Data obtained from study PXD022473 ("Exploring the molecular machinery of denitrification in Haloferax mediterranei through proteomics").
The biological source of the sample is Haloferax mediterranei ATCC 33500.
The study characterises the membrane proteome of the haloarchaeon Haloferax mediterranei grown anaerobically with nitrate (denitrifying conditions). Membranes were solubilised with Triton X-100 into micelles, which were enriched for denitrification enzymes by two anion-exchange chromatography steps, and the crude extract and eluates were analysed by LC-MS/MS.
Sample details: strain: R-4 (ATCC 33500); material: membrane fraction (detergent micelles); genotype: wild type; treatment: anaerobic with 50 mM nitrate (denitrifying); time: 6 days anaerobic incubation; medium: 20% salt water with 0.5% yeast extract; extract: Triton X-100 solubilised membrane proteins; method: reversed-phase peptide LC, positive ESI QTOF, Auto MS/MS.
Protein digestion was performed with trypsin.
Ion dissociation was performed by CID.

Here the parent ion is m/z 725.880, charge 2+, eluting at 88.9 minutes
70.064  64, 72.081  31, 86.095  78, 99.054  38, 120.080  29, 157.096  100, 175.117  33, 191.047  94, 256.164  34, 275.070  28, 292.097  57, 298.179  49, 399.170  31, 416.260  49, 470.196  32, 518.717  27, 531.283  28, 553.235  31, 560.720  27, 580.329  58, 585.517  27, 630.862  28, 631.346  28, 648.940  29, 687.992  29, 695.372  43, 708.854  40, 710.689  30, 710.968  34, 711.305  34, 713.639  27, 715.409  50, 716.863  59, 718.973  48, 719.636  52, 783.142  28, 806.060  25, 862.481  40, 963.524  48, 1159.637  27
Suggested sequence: [Carbamyl]-M[Oxidation]TPVTFALDLQR (90%)
Modifications: carbamylation on the N-terminus and oxidation on M1; Molecular formula: C63H103N17O20S; Calculated mass: 1449.7286 Da; Intensity explained: 47%; Protein match: Poly(3-hydroxyalkanoate) polymerase subunit PhaC (phaC, I3R9Z4); Neutral mass: 1449.745 Da; Residues the ladder does not order: P3-V4, A7-L8, L10-Q11
What each peak is: imm P at 70.064, imm V at 72.081, imm L/I at 86.095, imm F at 120.080, y1 at 175.117, b1 at 191.047, b2 at 292.097, y3 at 416.260, y4 at 531.283, y10++ at 580.329, y11++ at 630.862, y6 at 715.409, parent-H2O++ at 716.863, y7 at 862.481, y8 at 963.524, y10 at 1159.637